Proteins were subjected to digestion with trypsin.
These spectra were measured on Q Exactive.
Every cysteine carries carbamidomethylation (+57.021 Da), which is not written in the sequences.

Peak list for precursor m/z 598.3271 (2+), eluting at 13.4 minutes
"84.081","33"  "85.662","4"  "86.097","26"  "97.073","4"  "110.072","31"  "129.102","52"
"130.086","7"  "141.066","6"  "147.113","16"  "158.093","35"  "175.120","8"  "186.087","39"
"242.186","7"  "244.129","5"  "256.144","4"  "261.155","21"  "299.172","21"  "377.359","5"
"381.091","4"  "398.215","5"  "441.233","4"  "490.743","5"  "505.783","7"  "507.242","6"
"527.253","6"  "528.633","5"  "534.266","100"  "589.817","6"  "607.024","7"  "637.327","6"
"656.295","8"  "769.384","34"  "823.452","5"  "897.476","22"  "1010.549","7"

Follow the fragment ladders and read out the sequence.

At charge 2+, a precursor m/z of 598.3271 gives a neutral mass of 1194.640 Da.

The y-ion series, read from the C-terminus, with a start of 19.018 (water plus a proton):
y1 147.113: +128.095 = K
y2 261.155: +114.042 = N
y3 398.215: +137.060 = H
y4 527.253: +129.038 = E
y5 656.295: +129.042 = E
y6 769.384: +113.089 = L/I
y7 897.476: +128.092 = K
y8 1010.549: +113.073 = L/I
From: last y ion; to: whole peptide (MH+); difference: 185.10 = a gap consistent with A + N, or G + K, or G + Q

b series, N-terminal residue first, counted from a proton (1.007):
b2 186.087: +185.080 = a gap consistent with A + N, or G + Q
b3 299.172: +113.085 = L/I

That gives [gap 185.080]LKLEEHNK; these steps do not settle the rest. Read L as L or I.

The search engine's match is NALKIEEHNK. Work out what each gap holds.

NA accounts for the 185.080 gap (calc. 185.080).
The whole peptide comes to 1194.636 Da, against 1194.640 measured.

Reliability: 99%
Fragment matches: 84.081 Imm-K-NH3, 86.097 Imm-L/I, 110.072 Imm-H, 129.102 y1-H2O, 130.086 y1-NH3, 147.113 y1, 158.093 a2, 186.087 b2, 242.186 internal LK, 244.129 y2-NH3, 261.155 y2, 299.172 b3, 398.215 y3, 505.783 y8^2, 527.253 y4, 589.817 p-NH3^2, 656.295 y5, 769.384 y6, 897.476 y7, 1010.549 y8